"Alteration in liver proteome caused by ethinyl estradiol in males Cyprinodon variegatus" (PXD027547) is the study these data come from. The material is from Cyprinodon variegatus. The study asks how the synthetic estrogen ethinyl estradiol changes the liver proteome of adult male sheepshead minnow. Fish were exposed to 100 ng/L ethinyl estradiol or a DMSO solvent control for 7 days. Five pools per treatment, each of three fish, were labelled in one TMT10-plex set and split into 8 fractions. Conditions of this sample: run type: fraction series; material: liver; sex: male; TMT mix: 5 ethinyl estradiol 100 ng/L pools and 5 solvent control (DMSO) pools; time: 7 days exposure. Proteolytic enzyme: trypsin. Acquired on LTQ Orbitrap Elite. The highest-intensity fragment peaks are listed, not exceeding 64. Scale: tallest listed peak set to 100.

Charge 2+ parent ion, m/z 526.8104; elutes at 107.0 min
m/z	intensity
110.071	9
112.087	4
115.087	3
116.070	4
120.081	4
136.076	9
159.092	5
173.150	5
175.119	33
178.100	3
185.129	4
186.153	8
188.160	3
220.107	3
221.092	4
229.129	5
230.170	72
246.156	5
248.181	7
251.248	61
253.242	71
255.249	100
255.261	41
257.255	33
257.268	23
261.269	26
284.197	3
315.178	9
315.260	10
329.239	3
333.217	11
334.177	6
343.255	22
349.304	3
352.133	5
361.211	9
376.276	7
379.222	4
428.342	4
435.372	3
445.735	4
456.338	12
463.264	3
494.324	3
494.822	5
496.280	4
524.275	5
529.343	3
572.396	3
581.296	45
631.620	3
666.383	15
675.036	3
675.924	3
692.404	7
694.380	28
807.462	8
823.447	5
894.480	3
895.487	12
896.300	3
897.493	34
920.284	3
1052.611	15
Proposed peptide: [TMT6plex]-MYGLLAR 0.99
Modified residues: a TMT 6/10/11-plex tag on the N-terminus
Backbone bonds with an ion: 6 of 6
Source protein: Glycerate kinase (A0A3Q2CIU7)
Protein positions: 344-350
Identified fragments:
  112.087 imm R-NH3
  136.076 imm Y
  175.119 y1
  229.129 y2-NH3
  230.170 whole tag
  246.156 y2
  333.217 a1
  361.211 b1
  496.280 a2
  524.275 b2
  529.343 y5
  581.296 b3
  666.383 a4
  692.404 y6
  694.380 b4
  807.462 b5
  1052.611 p